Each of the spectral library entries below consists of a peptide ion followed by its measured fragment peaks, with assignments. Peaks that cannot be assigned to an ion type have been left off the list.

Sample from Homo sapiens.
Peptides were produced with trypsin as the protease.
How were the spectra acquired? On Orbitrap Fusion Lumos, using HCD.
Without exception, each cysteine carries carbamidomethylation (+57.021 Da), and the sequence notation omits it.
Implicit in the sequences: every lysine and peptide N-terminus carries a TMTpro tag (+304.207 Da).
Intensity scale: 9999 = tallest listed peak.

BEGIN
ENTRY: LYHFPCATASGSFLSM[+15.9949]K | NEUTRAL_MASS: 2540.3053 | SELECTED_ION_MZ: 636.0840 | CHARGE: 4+
│ Ion m/z │ Relative intensity │ assignment │
│ 110.071 │ 2430 │ immonium H │
│ 120.081 │ 8388 │ immonium F │
│ 267.682 │ 1275 │ y2-CH4SO++ │
│ 299.681 │ 1483 │ y2++ │
│ 305.214 │ 1390 │ tag ion │
│ 311.198 │ 1939 │ y3-CH4SO++ │
│ 329.128 │ 835 │ internal PCA │
│ 343.198 │ 1606 │ y3++ │
│ 359.714 │ 1981 │ b3++ │
│ 418.299 │ 1005 │ b1 │
│ 433.248 │ 1397 │ b4++ │
│ 451.320 │ 9786 │ y1 │
│ 534.357 │ 2667 │ y2-CH4SO │
│ 561.790 │ 1665 │ b6++ │
│ 581.362 │ 2571 │ b2 │
│ 597.308 │ 2056 │ b7++ │
│ 598.355 │ 2605 │ y2 │
│ 621.389 │ 5423 │ y3-CH4SO │
│ 638.827 │ 3969 │ b8-H2O++ │
│ 647.832 │ 2213 │ b8++ │
│ 674.346 │ 2415 │ b9-H2O++ │
│ 683.351 │ 2882 │ b9++ │
│ 685.387 │ 6184 │ y3 │
│ 717.862 │ 1491 │ b10-H2O++ │
│ 718.421 │ 4312 │ b3 │
│ 726.866 │ 1728 │ b10++ │
│ 746.372 │ 2264 │ b11-H2O++ │
│ 755.378 │ 2524 │ b11++ │
│ 789.888 │ 9999 │ b12-H2O++ │
│ 798.472 │ 857 │ y4 │
│ 798.893 │ 4231 │ b12++ │
│ 837.495 │ 1170 │ a4 │
│ 863.421 │ 1643 │ b13-H2O++ │
│ 865.490 │ 5492 │ b4 │
END
Match probability: 99%

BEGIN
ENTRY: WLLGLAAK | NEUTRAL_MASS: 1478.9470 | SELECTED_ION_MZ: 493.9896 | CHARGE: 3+
│ Ion m/z │ Relative intensity │ assignment │
│ 115.086 │ 301 │ internal AA-CO │
│ 143.081 │ 157 │ internal AA │
│ 143.118 │ 956 │ internal LG-CO │
│ 171.113 │ 259 │ internal LG │
│ 242.150 │ 207 │ internal GLA │
│ 261.682 │ 302 │ y2++ │
│ 305.214 │ 618 │ tag ion │
│ 451.320 │ 5751 │ y1 │
│ 463.299 │ 871 │ a1 │
│ 491.294 │ 3750 │ b1 │
│ 504.346 │ 466 │ y2-H2O │
│ 522.357 │ 6289 │ y2 │
│ 576.382 │ 477 │ a2 │
│ 593.394 │ 3721 │ y3 │
│ 604.378 │ 6827 │ b2 │
│ 689.465 │ 166 │ a3 │
│ 706.478 │ 249 │ y4 │
│ 717.462 │ 2050 │ b3 │
│ 746.486 │ 157 │ a4 │
│ 763.499 │ 602 │ y5 │
│ 774.483 │ 9999 │ b4 │
│ 859.573 │ 341 │ a5 │
│ 887.567 │ 704 │ b5 │
END
Match probability: 99%

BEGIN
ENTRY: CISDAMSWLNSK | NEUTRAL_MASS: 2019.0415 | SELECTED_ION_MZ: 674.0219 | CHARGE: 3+
│ Ion m/z │ Relative intensity │ assignment │
│ 159.092 │ 9999 │ immonium W │
│ 201.069 │ 198 │ internal MS-H2O │
│ 203.066 │ 215 │ internal SD │
│ 219.080 │ 209 │ internal MS │
│ 228.134 │ 149 │ internal LN │
│ 246.124 │ 904 │ internal SW-CO │
│ 256.108 │ 192 │ internal SW-H2O │
│ 274.104 │ 168 │ internal SDA │
│ 274.118 │ 1028 │ internal SW │
│ 305.214 │ 825 │ tag ion │
│ 374.237 │ 256 │ y4-H2O++ │
│ 387.203 │ 145 │ internal SWL │
│ 437.251 │ 153 │ a1 │
│ 451.320 │ 3425 │ y1 │
│ 465.245 │ 2140 │ b1 │
│ 520.341 │ 377 │ y2-H2O │
│ 538.352 │ 3391 │ y2 │
│ 550.333 │ 298 │ a2 │
│ 578.329 │ 1474 │ b2 │
│ 634.384 │ 657 │ y3-H2O │
│ 635.369 │ 2058 │ y3-NH3 │
│ 647.351 │ 145 │ b3-H2O │
│ 652.395 │ 7123 │ y3 │
│ 665.362 │ 773 │ b3 │
│ 747.467 │ 242 │ y4-H2O │
│ 748.452 │ 965 │ y4-NH3 │
│ 762.376 │ 161 │ b4-H2O │
│ 765.479 │ 2456 │ y4 │
│ 780.387 │ 4897 │ b4 │
│ 823.429 │ 230 │ a5 │
│ 851.424 │ 5512 │ b5 │
│ 951.555 │ 227 │ y5 │
│ 954.469 │ 361 │ a6 │
│ 982.464 │ 2104 │ b6 │
│ 1021.566 │ 140 │ y6-NH3 │
│ 1041.502 │ 365 │ a7 │
│ 1051.485 │ 4253 │ b7-H2O │
│ 1069.496 │ 2795 │ b7 │
│ 1237.562 │ 228 │ b8-H2O │
│ 1238.567 │ 274 │ b8-H2O isotope │
END
Match probability: 99%

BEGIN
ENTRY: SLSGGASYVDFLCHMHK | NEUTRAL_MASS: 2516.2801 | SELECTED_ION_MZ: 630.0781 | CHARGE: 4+
│ Ion m/z │ Relative intensity │ assignment │
│ 110.071 │ 774 │ immonium H │
│ 120.081 │ 727 │ immonium F │
│ 136.076 │ 9306 │ immonium Y │
│ 202.082 │ 318 │ internal SGG │
│ 223.107 │ 3698 │ internal SY-CO │
│ 235.108 │ 792 │ internal DF-CO │
│ 251.103 │ 590 │ internal SY │
│ 263.103 │ 313 │ internal DF │
│ 269.107 │ 546 │ internal HM │
│ 273.119 │ 347 │ internal SGGA │
│ 294.693 │ 420 │ y2++ │
│ 298.097 │ 651 │ internal CH │
│ 305.214 │ 757 │ tag ion │
│ 362.171 │ 535 │ internal VDF │
│ 376.186 │ 345 │ internal DFL │
│ 378.166 │ 477 │ internal YVD │
│ 392.247 │ 2986 │ b1 │
│ 411.181 │ 309 │ internal LCH │
│ 428.743 │ 1659 │ y4++ │
│ 429.137 │ 405 │ internal CHM │
│ 451.320 │ 4470 │ y1 │
│ 477.335 │ 519 │ a2 │
│ 487.320 │ 669 │ b2-H2O │
│ 500.247 │ 357 │ y5-NH3++ │
│ 505.331 │ 3098 │ b2 │
│ 508.758 │ 2683 │ y5++ │
│ 564.368 │ 287 │ a3 │
│ 565.300 │ 2220 │ y6++ │
│ 574.352 │ 956 │ b3-H2O │
│ 588.379 │ 6874 │ y2 │
│ 592.363 │ 2737 │ b3 │
│ 638.834 │ 3664 │ y7++ │
│ 649.384 │ 2010 │ b4 │
│ 678.410 │ 555 │ a5 │
│ 687.342 │ 337 │ y8-H2O++ │
│ 687.839 │ 492 │ y8-NH3++ │
│ 688.395 │ 529 │ b5-H2O │
│ 696.348 │ 7870 │ y8++ │
│ 706.405 │ 9999 │ b5 │
│ 719.419 │ 3508 │ y3 │
│ 745.882 │ 5053 │ y9++ │
│ 746.383 │ 5165 │ y9++ isotope │
│ 749.448 │ 1466 │ a6 │
│ 777.443 │ 4741 │ b6 │
│ 827.413 │ 1529 │ y10++ │
│ 827.914 │ 2015 │ y10++ isotope │
│ 836.479 │ 719 │ a7 │
│ 846.464 │ 5639 │ b7-H2O │
│ 856.478 │ 1753 │ y4 │
│ 864.474 │ 5048 │ b7 │
│ 870.929 │ 1316 │ y11++ │
│ 871.431 │ 1654 │ y11++ isotope │
│ 999.543 │ 543 │ a8 │
│ 1009.526 │ 709 │ b8-H2O │
│ 1016.508 │ 1221 │ y5 │
│ 1027.537 │ 986 │ b8 │
│ 1129.591 │ 291 │ y6 │
END
Match probability: 99%